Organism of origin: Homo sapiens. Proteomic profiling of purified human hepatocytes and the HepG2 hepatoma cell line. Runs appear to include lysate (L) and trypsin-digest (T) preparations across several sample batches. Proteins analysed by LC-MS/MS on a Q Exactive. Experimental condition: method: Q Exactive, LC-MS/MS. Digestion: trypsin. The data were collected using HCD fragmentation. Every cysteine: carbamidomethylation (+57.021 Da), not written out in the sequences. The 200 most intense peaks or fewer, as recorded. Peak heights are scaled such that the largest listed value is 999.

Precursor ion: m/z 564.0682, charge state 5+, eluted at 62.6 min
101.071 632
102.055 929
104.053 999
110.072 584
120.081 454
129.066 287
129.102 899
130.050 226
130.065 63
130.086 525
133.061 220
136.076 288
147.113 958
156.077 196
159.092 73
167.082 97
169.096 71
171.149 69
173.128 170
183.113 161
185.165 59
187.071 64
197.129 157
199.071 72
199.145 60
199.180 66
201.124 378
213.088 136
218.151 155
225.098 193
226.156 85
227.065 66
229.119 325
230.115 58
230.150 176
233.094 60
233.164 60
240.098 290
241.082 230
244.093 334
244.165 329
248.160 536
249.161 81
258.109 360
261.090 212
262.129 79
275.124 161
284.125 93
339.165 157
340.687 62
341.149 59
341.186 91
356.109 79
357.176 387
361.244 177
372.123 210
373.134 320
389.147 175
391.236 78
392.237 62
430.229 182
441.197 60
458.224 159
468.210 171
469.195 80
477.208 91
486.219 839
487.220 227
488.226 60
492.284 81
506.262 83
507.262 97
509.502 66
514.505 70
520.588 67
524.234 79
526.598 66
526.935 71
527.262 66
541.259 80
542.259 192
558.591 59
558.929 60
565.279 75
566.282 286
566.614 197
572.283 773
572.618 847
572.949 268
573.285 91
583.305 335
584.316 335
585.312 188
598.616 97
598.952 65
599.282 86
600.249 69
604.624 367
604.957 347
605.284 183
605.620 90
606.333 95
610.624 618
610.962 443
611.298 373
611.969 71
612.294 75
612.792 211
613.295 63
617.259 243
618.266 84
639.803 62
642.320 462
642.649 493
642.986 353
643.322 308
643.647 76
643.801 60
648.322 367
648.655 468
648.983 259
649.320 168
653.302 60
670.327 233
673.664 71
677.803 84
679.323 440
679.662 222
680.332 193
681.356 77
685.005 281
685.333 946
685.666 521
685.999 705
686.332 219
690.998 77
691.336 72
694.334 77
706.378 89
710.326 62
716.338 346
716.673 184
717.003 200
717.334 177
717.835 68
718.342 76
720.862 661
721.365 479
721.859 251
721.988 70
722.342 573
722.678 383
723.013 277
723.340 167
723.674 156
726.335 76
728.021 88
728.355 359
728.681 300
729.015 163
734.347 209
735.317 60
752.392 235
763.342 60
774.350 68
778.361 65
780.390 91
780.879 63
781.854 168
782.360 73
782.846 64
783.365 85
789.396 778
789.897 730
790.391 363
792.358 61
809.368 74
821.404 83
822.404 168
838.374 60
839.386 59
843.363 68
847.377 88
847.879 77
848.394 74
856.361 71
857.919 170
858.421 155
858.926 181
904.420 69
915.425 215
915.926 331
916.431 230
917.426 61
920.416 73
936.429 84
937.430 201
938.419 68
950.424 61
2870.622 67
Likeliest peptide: LDQEMEQLN(+0.98)HHTTTRTQMEMLTK (55%); LDQEMEQLNHHTTTRTQMEMLTK selected as M+1 (35%); LDQEMEQ(+0.98)LNHHTTTRTQMEMLTK (10%)
Protein match: DNA repair protein RAD50 (RAD50, Q92878) | Residues: 521-543 | Organism: Homo sapiens | Measured neutral mass: 2815.305 Da
Ions assigned under the best match: 147.113: y1; 248.160: y2; 361.244: y3; 492.284: y4; 720.862: y12(2+); 789.396: y13(2+); 526.598: y13(3+); 857.919: y14(2+); 572.283: y14(3+); 610.624: y15(3+); 648.322: y16(3+); 229.119: b2; 357.176: b3; 486.219: b4; 617.259: b5; 129.102: y1-H2O; 130.086: y1-NH3; 230.150: y2-H2O; 780.390: y13-H2O(2+); 780.879: y13-NH3(2+); 339.165: b3-H2O; 468.210: b4-H2O; 469.195: b4-NH3; 201.124: a2; 458.224: a4; 373.134: internal DQE; 389.147: internal QEM; 101.071: Q immonium; 102.055: E immonium; 104.053: M immonium; 110.072: H immonium; 249.161: y2 iso1; 487.220: b4 iso1; 488.226: b4 iso2; 526.935: y13(3+) iso1; 572.618: y14(3+) iso1; 572.949: y14(3+) iso2; 573.285: y14(3+) iso3; 610.962: y15(3+) iso1; 611.298: y15(3+) iso2; 618.266: b5 iso1; 648.655: y16(3+) iso1; 721.365: y12(2+) iso1; 789.897: y13(2+) iso1; 858.421: y14(2+) iso1; 858.926: y14(2+) iso2